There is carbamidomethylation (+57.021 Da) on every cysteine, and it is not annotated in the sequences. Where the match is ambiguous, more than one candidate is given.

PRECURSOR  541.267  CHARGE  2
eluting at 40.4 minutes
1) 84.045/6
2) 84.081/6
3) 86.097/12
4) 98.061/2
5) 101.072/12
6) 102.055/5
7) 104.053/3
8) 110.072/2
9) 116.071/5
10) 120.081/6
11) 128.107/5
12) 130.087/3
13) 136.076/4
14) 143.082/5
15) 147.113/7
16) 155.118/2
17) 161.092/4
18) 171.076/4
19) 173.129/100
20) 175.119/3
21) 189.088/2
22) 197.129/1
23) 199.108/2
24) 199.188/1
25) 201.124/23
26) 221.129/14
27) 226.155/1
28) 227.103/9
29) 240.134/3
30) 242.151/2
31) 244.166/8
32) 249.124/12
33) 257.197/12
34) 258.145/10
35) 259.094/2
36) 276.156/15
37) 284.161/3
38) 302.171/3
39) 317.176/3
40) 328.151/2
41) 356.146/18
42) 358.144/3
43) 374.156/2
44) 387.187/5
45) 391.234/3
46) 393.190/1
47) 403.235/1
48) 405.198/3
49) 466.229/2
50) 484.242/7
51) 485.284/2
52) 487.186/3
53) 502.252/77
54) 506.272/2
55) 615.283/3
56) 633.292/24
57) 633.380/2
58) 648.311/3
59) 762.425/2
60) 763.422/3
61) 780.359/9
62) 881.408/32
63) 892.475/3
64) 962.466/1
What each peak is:
| m/z | ion |
|---|---|
| 84.045 | immonium E-H2O |
| 84.081 | immonium K-NH3 |
| 102.055 | immonium E |
| 104.053 | immonium M |
| 120.081 | immonium F |
| 130.087 | y1-NH3 |
| 147.113 | y1 |
| 173.129 | a2 |
| 199.108 | int. PE-CO |
| 201.124 | b2 |
| 221.129 | int. TF-CO |
| 227.103 | int. PE |
| 249.124 | int. TF |
| 258.145 | y2-H2O |
| 259.094 | int. EE |
| 276.156 | y2 |
| 284.161 | b3-H2O |
| 302.171 | b3 |
| 356.146 | int. PEE |
| 358.144 | int. MPE |
| 387.187 | y3-H2O |
| 405.198 | y3 |
| 484.242 | y4-H2O |
| 487.186 | int. MPEE |
| 502.252 | y4 |
| 615.283 | y5-H2O |
| 633.292 | y5 |
| 780.359 | y6 |
| 881.408 | y7 |
| 962.466 | y8-H2O |
Candidate sequences: {"TVTFMPEEK": 0.99}
Formula: C48H76N10O16S
Explained intensity: 77%
Bonds covered: 7 of 8
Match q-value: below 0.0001
From protein: Signal recognition particle-docking protein FtsY (ftsY, A0A0B7GXF9)
Protein positions: 78-86
Neutral mass: 1080.519 Da

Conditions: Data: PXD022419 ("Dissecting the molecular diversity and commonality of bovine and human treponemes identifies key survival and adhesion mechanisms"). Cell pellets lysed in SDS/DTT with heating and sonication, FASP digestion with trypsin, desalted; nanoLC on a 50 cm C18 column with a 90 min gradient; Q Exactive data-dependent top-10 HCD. Conditions of this sample: organism: Treponema phagedenis; material: cell pellet. Proteins were digested with trypsin. Acquired on Q Exactive.